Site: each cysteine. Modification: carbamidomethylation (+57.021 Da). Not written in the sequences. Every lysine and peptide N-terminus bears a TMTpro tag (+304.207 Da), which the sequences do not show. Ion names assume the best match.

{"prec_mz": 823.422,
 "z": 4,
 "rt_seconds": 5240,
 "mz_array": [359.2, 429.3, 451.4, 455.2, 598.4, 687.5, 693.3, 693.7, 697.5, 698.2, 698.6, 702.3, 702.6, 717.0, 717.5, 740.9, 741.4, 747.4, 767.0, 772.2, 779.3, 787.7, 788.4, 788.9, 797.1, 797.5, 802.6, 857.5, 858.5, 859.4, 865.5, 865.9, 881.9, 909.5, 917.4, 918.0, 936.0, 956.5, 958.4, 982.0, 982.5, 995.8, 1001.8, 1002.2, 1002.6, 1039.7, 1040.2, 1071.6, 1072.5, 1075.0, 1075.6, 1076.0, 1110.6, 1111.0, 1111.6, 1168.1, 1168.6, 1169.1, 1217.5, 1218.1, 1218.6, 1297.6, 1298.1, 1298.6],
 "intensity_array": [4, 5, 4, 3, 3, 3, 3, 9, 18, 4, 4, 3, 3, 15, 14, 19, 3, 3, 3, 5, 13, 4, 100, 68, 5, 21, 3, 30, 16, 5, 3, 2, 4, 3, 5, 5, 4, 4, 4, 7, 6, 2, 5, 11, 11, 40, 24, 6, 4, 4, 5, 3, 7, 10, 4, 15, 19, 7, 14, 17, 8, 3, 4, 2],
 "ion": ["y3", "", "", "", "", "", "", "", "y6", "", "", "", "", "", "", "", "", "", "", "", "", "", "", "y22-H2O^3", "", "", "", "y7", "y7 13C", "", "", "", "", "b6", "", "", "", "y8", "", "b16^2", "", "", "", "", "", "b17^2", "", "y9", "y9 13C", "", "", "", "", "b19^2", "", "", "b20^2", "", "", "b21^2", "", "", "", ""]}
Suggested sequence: LAYVASPDAALRDDAEDAADVCPLQAIR, probability 90%
Calculated monoisotopic mass: 3289.6573 Da; Intensity explained: 37%; Bond coverage: 8 of 27; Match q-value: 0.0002; Source protein: Ferredoxin (KY5_2587c, A0A291Q7Y2); Residues: 33-60; Taxon: Streptomyces formicae; Stretches of unproven order: L1-S6, P7-E16, P23-Q25, A26-R28

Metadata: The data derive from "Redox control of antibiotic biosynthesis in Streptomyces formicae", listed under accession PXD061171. Derived from Streptomyces formicae. Recorded for this sample: material: whole-cell biomass; medium: SFM agar; time: 5 days growth. Protein digestion was performed with trypsin. Spectra were acquired by CID fragmentation; the instrument was Orbitrap Eclipse. MS2 resolution: low (0.5 m/z tolerance).